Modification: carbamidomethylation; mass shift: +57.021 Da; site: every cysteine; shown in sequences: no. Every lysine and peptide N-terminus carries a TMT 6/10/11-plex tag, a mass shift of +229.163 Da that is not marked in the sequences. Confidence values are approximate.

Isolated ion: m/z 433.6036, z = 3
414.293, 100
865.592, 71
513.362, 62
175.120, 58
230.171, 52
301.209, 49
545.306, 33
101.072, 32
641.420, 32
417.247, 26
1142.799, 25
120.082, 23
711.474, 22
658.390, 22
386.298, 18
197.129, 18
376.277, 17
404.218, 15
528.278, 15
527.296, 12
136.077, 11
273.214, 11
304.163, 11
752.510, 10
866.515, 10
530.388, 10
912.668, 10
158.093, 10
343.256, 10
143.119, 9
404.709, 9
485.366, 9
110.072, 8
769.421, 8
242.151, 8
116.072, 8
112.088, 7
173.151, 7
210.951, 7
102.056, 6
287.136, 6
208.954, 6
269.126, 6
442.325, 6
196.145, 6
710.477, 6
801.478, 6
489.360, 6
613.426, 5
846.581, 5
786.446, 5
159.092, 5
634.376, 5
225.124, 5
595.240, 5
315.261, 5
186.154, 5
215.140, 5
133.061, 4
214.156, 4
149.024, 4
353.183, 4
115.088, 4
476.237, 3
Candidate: AIVQIQLER
ID confidence: 99%
Error: -2.4 ppm | Protein's organism: Cupriavidus necator | Residues whose order the peaks leave open: none
Ion assignments:
- 414.293: b2
- 513.362: b3
- 175.120: y1
- 230.171: tag ion
- 301.209: b1
- 545.306: y4
- 101.072: immonium Q
- 641.420: b4
- 417.247: y3
- 658.390: y5
- 386.298: a2
- 528.278: y4-17
- 527.296: y4-18
- 273.214: a1
- 304.163: y2
- 158.093: y1-17
- 485.366: a3
- 769.421: y6-17
- 242.151: int QI
- 112.088: immonium R-17
- 102.056: immonium E
- 287.136: y2-17
- 613.426: a4
- 786.446: y6
- 214.156: int QI-28

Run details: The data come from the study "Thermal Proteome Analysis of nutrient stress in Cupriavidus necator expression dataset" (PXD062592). Sample species: Cupriavidus necator H16. Conditions of this sample: strain: H16; material: cells. The digestion used trypsin. Tandem mass spectra were obtained on Q Exactive. Note that fragments of known charge are reported as if singly charged.